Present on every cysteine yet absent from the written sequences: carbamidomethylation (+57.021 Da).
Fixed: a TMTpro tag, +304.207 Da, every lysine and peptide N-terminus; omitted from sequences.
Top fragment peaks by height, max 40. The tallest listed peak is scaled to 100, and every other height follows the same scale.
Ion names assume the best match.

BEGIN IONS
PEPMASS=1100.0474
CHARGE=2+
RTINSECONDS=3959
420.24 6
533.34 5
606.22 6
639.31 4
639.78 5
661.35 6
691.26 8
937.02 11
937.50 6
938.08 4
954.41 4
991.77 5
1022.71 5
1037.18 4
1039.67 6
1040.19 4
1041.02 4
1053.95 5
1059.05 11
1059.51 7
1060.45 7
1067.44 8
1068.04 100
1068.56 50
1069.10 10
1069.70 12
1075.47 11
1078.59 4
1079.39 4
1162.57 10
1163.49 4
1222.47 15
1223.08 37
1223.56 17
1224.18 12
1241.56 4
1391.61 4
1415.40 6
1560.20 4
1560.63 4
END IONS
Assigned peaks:
- 691.26: y7+
- 1075.47: y11+
- 1162.57: y12+
- 1391.61: y14+
- 420.24: b1+
- 661.35: b3+
- 1163.49: y12+ isotope
Likeliest peptide: DIQM[Oxidation]TQSPSSLSASVGDR
Posterior probability: 90%
Modifications: oxidation on M4 | Molecular formula: C83[13C]7H152N24[15N]2O35S | Monoisotopic mass: 2198.0810 Da | Precursor mass error: -0.3 ppm | Matched intensity: 11% | Bonds covered: 6 of 17 | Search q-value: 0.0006 | Observed mass: 2198.080 Da

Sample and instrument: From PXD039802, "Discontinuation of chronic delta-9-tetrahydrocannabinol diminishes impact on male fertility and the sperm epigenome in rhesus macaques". The sample was prepared from Macaca mulatta. Experimental condition: run type: fraction series; material: seminal fluid; mixed conditions: pre-THC, moderate THC, heavy THC and post-discontinuation samples plus pooled reference. The proteins were cleaved with trypsin. MS/MS acquired on Orbitrap Fusion. Fragment m/z values are accurate only to about 0.5.